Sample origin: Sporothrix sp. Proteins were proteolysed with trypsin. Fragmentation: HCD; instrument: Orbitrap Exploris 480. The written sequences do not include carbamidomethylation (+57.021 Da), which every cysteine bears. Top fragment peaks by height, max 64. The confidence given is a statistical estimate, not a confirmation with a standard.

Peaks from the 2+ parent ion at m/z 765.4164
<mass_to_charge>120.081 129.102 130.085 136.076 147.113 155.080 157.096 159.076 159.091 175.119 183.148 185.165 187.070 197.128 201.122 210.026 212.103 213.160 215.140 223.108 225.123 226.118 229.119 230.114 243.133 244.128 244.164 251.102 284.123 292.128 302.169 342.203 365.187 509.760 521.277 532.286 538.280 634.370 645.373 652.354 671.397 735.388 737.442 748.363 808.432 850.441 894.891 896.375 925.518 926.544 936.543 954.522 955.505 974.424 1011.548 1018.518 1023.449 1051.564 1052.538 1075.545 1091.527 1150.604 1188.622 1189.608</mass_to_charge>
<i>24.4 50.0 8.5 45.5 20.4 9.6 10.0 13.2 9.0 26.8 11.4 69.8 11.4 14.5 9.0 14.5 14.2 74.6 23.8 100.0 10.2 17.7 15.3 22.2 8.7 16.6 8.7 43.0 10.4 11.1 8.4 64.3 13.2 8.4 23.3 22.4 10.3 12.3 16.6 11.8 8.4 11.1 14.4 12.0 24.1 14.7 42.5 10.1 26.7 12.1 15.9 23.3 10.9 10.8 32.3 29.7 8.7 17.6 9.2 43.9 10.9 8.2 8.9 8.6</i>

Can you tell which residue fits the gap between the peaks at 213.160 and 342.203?
Delta = 129.043; match: glutamate (E) (residue mass 129.043).

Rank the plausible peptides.
IVEIGPADTLGVM(+15.99)AK, probability 99%

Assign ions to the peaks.
y1+ 147.113; y3+ 365.187; y5+ 521.277; y6+ 634.370; y8+ 850.441; y10+ 1018.518; y10++ 509.760; y11+ 1075.545; y11++ 538.280; y12+ 1188.622; b2+ 213.160; b3+ 342.203; y1-H2O+ 129.102; y1-NH3+ 130.085; y2-NH3+ 201.122; y10-CH4SO+ 954.522; y11-CH4SO+ 1011.548; a2+ 185.165; GPA internal 226.118; PAD internal 284.123